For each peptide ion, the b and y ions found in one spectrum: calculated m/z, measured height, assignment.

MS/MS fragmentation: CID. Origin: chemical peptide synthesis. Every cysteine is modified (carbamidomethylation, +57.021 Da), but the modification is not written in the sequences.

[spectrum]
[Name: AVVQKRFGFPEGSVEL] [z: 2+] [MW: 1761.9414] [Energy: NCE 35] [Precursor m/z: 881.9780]
1033.594;100(b9) 816.431;89(b15 2+) 730.362;71(y7) 751.909;39(b14 2+) 796.925;32(y14 2+)
1237.621;23(y11) 682.436;22(b6) 630.348;16(b11 2+) 1259.690;16(b11) 747.391;14(y13 2+)
829.504;14(b7) 702.375;12(b13 2+) 683.362;12(y12 2+) 1365.716;9(y12) 658.859;7(b12 2+)
1081.520;6(y10) 846.459;5(y15 2+) 1493.775;5(y13) 886.526;4(b8) 1130.647;4(b10)
934.452;3(y9) 1316.711;3(b12) 619.314;3(y11 2+) 526.335;3(b5) 398.240;2(b4)
1502.811;2(b14) 270.181;2(b3) 633.309;2(y6) 504.266;2(y5) 1403.743;2(b13)
1592.843;2(y14) 517.301;1(b9 2+) 360.213;1(y3) 261.145;1(y2) 447.245;1(y4)
1631.854;1(b15) 877.430;1(y8)

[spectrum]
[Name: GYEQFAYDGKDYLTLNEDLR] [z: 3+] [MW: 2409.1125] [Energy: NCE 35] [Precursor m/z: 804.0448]
860.447;100(y7) 646.315;98(y5) 776.386;97(y13 2+) 759.400;55(y6) 893.436;53(y15 2+)
775.844;39(b13 2+) 966.971;39(y16 2+) 719.302;39(b12 2+) 826.367;37(b14 2+) 857.918;25(y14 2+)
718.873;24(y12 2+) 1004.452;24(b17 2+) 1031.000;23(y17 2+) 1031.411;23(b9) 696.299;21(b6)
882.909;21(b15 2+) 532.273;19(y4) 973.531;19(y8) 1118.508;19(b19 2+) 939.931;18(b16 2+)
974.389;18(b8) 288.203;18(y2) 625.262;17(b5) 1095.521;16(y18 2+) 859.362;14(b7)
690.362;11(y11 2+) 1274.532;10(b11) 1061.966;10(b18 2+) 478.193;8(b4) 1437.596;8(b12)
403.230;8(y3) 626.314;7(y10 2+) 1550.680;7(b13) 430.727;6(y7 2+) 1136.595;6(y9)
637.770;5(b11 2+) 1551.765;5(y13) 487.269;5(y8 2+) 1159.505;4(b10) 350.135;4(b3)
1251.622;3(y10) 580.256;3(b10 2+) 380.203;2(y6 2+) 1379.717;1(y11) 1651.728;1(b14)
1436.738;1(y12) 1764.812;1(b15)

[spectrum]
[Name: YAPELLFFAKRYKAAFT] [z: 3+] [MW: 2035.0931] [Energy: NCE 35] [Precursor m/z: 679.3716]
601.838;100(y10 2+) 901.504;35(y15 2+) 788.456;3(y13 2+) 731.914;2(y12 2+) 852.977;1(y14 2+)
937.022;1(y16 2+) 235.108;1(b2) 959.025;1(b16 2+) 528.303;1(y9 2+) 885.490;1(b15 2+)
574.287;1(b5) 492.785;1(y8 2+) 700.366;1(y6) 814.453;1(b13 2+) 856.468;1(y7)
428.737;1(y7 2+) 834.440;1(b7) 267.134;1(y2) 461.203;1(b4) 687.371;1(b6)
981.508;1(b8) 849.972;1(b14 2+) 537.303;1(y5) 332.160;1(b3) 1052.545;1(b9)
984.562;1(y8) 338.171;1(y3) 675.372;1(y11 2+) 409.208;1(y4) 1349.736;1(y11)
1180.640;1(b10) 1704.947;1(y14) 1202.668;1(y10)

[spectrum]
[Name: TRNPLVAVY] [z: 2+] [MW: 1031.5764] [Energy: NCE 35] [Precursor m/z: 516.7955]
426.259;100(b8 2+) 752.441;21(b7) 376.724;21(b7 2+) 681.404;18(b6) 851.510;13(b8)
281.150;9(y2) 182.081;7(y1) 352.187;7(y3) 451.255;4(y4) 582.336;4(b5)
372.199;1(b3) 564.339;1(y5) 661.392;1(y6) 469.252;1(b4) 341.206;1(b6 2+)
775.435;1(y7) 258.156;1(b2) 235.130;1(b4 2+) 466.272;1(y8 2+)

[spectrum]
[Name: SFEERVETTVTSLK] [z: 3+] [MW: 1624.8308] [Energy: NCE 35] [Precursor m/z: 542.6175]
696.372;100(y12 2+) 631.851;17(y11 2+) 235.108;17(b2) 749.440;13(y7) 439.206;10(b7 2+)
448.277;9(y4) 648.393;5(y6) 489.730;4(b8 2+) 375.224;4(y7 2+) 769.907;4(y13 2+)
878.483;3(y8) 567.330;3(y10 2+) 649.294;3(b5) 877.405;3(b7) 748.362;2(b6)
364.150;2(b3) 589.788;2(b10 2+) 347.229;1(y3) 640.312;1(b11 2+) 325.151;1(b5 2+)
493.193;1(b4) 978.453;1(b8) 547.345;1(y5) 1079.500;1(b9) 977.551;1(y9)
260.197;1(y2) 274.176;1(y5 2+)

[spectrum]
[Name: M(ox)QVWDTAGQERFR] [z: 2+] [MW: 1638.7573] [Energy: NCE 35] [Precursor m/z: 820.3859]
482.752;100(y8 2+) 964.496;99(y8) 676.276;39(b5) 478.288;20(y3) 375.170;19(b3)
777.324;12(b6) 792.411;12(y6) 682.839;9(y11 2+) 746.868;7(y12 2+) 276.101;7(b2)
322.187;6(y2) 561.249;5(b4) 633.305;5(y10 2+) 1162.483;5(b10) 540.265;4(y9 2+)
1465.653;4(b12) 863.448;3(y7) 1079.523;3(y9) 733.330;3(b12 2+) 735.390;2(y5)
905.382;2(b8) 607.331;2(y4) 848.361;2(b7) 1265.602;2(y10) 1318.584;1(b11)
432.228;1(y7 2+) 1033.441;1(b9) 1364.671;1(y11) 1492.729;1(y12)

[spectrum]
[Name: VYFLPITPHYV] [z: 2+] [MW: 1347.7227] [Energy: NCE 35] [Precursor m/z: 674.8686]
826.446;100(y7) 410.207;41(b3) 523.292;29(b4) 1086.598;13(y9) 263.139;11(b2)
616.309;10(y5) 616.329;10(b10 2+) 939.530;10(y8) 515.261;10(y4) 413.727;6(y7 2+)
733.428;6(b6) 834.476;6(b7) 365.200;5(y6 2+) 620.344;2(b5) 418.208;2(y3)
543.803;2(y9 2+) 729.393;2(y6) 625.334;1(y10 2+) 470.269;1(y8 2+) 281.150;1(y2)
1068.588;1(b9) 1249.662;1(y10) 534.797;1(b9 2+) 1231.651;1(b10) 931.529;1(b8)

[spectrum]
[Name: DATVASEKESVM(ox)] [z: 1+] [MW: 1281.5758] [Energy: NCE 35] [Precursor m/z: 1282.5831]
1117.537;100(b11) 931.437;72(b9) 1018.469;36(b10) 1167.556;25(y11) 896.403;15(y8)
609.291;13(y5) 825.366;12(y7) 674.299;10(b7) 1096.519;9(y10) 802.394;8(b8)
738.334;6(y6) 995.471;4(y9) 545.257;4(b6) 458.225;1(b5)

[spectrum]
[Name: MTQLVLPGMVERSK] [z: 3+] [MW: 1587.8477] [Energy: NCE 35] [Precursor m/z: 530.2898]
678.887;100(y12 2+) 614.858;60(y11 2+) 729.411;48(y13 2+) 558.316;23(y10 2+) 508.781;22(y9 2+)
452.239;20(y8 2+) 519.289;11(y4) 474.238;9(b4) 233.095;9(b2) 573.307;8(b5)
361.154;5(b3) 903.472;3(y8) 721.878;3(b13 2+) 686.391;2(b6) 618.357;2(y5)
678.362;2(b12 2+) 234.145;2(y2) 390.246;1(y3) 375.202;1(y6 2+) 260.148;1(y4 2+)
806.419;1(y7) 309.682;1(y5 2+) 783.443;1(b7) 840.465;1(b8) 749.397;1(y6)
971.505;1(b9) 195.627;1(y3 2+) 1199.616;1(b11) 1115.624;1(y10) 1070.574;1(b10)
1016.556;1(y9) 1228.708;1(y11)

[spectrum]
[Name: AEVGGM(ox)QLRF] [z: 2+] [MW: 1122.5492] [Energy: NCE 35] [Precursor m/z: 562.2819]
462.242;100(y8 2+) 479.742;71(b9 2+) 824.408;40(y7) 322.187;22(y2) 958.477;21(b9)
923.477;15(y8) 201.087;14(b2) 802.376;13(b8) 166.086;11(y1) 767.387;11(y6)
435.271;9(y3) 300.155;7(b3) 412.708;5(y7 2+) 357.177;4(b4) 710.365;3(y5)
526.763;3(y9 2+) 689.292;3(b7) 414.198;2(b5) 384.197;1(y6 2+) 355.686;1(y5 2+)
1052.519;1(y9)

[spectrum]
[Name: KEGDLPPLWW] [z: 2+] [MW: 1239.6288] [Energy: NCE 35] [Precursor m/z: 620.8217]
698.366;100(y5) 543.277;98(b5) 1036.546;98(b9) 850.467;85(b8) 518.777;66(b9 2+)
391.176;45(y2) 205.097;23(y1) 601.313;11(y4) 640.330;9(b6) 430.193;8(b4)
811.450;6(y6) 737.383;2(b7) 983.499;1(y8) 369.195;1(b7 2+) 315.166;1(b3)
425.737;1(b8 2+) 258.145;1(b2) 926.477;1(y7) 1112.541;1(y9) 320.669;1(b6 2+)
272.142;1(b5 2+)

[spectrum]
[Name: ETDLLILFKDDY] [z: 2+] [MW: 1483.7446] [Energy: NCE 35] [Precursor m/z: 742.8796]
800.383;100(y6) 687.298;85(y5) 913.467;62(y7) 540.230;51(y4) 685.377;40(b6)
798.461;27(b7) 572.293;26(b5) 945.529;24(b8) 1026.551;18(y8) 652.343;15(b11 2+)
1303.678;13(b11) 1188.651;8(b10) 459.209;7(b4) 1073.624;6(b9) 297.108;4(y2)
412.135;4(y3) 346.124;3(b3) 1254.662;3(y10) 1139.635;2(y9) 231.098;2(b2)
594.829;1(b10 2+) 537.316;1(b9 2+) 570.321;1(y9 2+) 678.358;1(y11 2+) 457.237;1(y7 2+)
513.779;1(y8 2+) 400.695;1(y6 2+) 1355.709;1(y11)